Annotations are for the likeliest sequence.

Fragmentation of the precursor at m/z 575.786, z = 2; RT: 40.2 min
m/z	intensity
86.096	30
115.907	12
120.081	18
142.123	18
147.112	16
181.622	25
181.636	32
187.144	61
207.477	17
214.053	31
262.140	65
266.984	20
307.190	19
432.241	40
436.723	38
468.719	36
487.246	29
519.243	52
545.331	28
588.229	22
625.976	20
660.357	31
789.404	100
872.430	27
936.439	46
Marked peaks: y1 (147.112), y2 (262.140), y4 (432.241), y5 (545.331), y6 (660.357), y7 (789.404), y8 (936.439), y8 2+ (468.719), y9 2+ (519.243), y8-CH4SO 2+ (436.723), y9-CH4SO 2+ (487.246), b5-H2O (588.229), a2 (187.144), imm(L/I) (86.096)
Sequence: LTM[+15.9949]EDLAVDK
Match confidence: almost certain, 99%
Formula: C48H83N11O19S
Share of listed intensity explained: 71%
Cleavages seen: 8 of 9
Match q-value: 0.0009
Observed mass: 1149.557 Da

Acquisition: Organism of origin: Arabidopsis thaliana. The enzyme used for digestion was trypsin. Fragmentation was carried out by HCD, with Orbitrap Fusion as the instrument.